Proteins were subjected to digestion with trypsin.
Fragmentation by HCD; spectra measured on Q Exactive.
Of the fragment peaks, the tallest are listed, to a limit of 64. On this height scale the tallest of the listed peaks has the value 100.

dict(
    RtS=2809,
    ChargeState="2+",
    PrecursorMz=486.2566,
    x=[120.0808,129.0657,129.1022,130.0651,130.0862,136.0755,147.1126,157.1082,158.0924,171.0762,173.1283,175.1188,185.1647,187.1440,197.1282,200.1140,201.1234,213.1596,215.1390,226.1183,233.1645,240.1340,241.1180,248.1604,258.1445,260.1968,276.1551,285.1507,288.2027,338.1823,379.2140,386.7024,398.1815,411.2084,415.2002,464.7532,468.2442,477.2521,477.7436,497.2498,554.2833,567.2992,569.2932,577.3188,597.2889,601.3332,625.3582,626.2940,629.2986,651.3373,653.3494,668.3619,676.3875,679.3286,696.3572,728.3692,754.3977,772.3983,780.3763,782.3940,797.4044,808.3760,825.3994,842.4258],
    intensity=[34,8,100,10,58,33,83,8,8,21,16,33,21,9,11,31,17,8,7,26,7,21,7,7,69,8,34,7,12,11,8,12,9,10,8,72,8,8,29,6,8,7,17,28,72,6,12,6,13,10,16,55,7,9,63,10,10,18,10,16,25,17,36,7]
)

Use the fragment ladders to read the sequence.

A neutral mass of 970.499 Da follows from the precursor at m/z 486.2566 with charge 2+.

Beginning at water plus a proton (19.018), read the y ions from the C-terminus:
y1 147.1126: +128.0948 = K
y2 276.1551: +129.0425 = E
y(n) 772.3983: +496.2432 = a stretch of undetermined residues
Gap between the last y ion and the whole peptide (MH+): 199.11 = a gap (could be A + Q, in either order)

b series (read from the N-terminus; start 1.007, a proton):
b(n) 200.1140: +199.1067 = a gap (could be A + Q, in either order)
b(n) 411.2084: +211.0944 = a gap (could be N + P, in either order)
b(n) 597.2889: +186.0805 = W
b(n) 696.3572: +99.0683 = V
b(n) 825.3994: +129.0422 = E
Delta mass, final b ion to full peptide (MH+ minus water): 128.10 = K

These steps get as far as [199.1067 Da][211.0944 Da]WVEK, leaving the gaps open.

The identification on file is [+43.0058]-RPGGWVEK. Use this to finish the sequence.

[+43.0058]-R accounts for the 199.1067 gap (calc. 199.107).
PGG accounts for the 211.0944 gap (calc. 211.096).
Whole peptide: calculated 970.498 Da, measured 970.499.

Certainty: probable, 90%
Identified fragments: y1-H2O+ (129.1022) | y1-NH3+ (130.0862) | y1+ (147.1126) | b1+ (200.1140) | y2-H2O+ (258.1445) | y2+ (276.1551) | y7++ (386.7024) | int. PGGW (398.1815) | b4+ (411.2084) | int. WVE (415.2002) | precursor-H2O++ (477.2521) | precursor-NH3++ (477.7436) | int. PGGWV (497.2498) | a5+ (569.2932) | b5+ (597.2889) | int. PGGWVE (626.2940) | a6+ (668.3619) | b6-NH3+ (679.3286) | b6+ (696.3572) | y7+ (772.3983) | a7+ (797.4044) | b7-NH3+ (808.3760) | b7+ (825.3994)